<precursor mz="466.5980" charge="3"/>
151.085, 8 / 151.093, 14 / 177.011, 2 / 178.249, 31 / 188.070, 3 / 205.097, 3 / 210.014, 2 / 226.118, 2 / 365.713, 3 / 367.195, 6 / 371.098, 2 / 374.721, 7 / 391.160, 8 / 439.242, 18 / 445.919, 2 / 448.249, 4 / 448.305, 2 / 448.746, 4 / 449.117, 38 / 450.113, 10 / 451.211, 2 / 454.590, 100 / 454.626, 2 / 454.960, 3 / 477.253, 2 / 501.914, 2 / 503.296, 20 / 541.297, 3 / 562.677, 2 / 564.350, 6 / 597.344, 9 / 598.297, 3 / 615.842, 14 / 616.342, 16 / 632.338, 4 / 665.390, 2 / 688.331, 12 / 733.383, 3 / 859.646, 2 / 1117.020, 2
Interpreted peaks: {"503.296": "y4", "439.242": "b8-H2O(2+)", "597.344": "b11(2+)", "374.721": "b7-H2O(2+)", "367.195": "y6(2+)", "564.350": "b5", "448.746": "b8(2+) iso1", "448.249": "b8(2+)", "632.338": "y5", "733.383": "y6", "205.097": "y1", "665.390": "b6"}
Best match: HSLLITTEGKLW
Posterior probability: 90%
PTMs: none | Chemical formula: C65H104N16O18 | Calculated monoisotopic mass: 1396.7715 Da | Intensity explained: 23% | Bond coverage: 5 of 11 | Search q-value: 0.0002 | Taxon: Homo sapiens | Observed mass: 1396.772 Da | Order not shown by the fragments: H1-I5, G9-L11

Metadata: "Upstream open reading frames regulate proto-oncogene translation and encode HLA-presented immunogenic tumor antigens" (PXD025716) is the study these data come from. Taxonomy: Homo sapiens. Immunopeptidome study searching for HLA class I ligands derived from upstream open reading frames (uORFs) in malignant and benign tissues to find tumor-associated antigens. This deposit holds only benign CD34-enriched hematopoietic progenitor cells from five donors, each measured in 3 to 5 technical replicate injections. Recorded for this sample: material: CD34-enriched hematopoietic progenitor cells from mobilized blood; clinical group: benign (no hematological malignancy); extract: HLA class I peptides (W6/32 immunoaffinity); method: nano-LC-MS/MS, Orbitrap Fusion Lumos, CID, positive. Keep in mind that nobody digested this sample with a protease before measuring it. Frag. method: CID.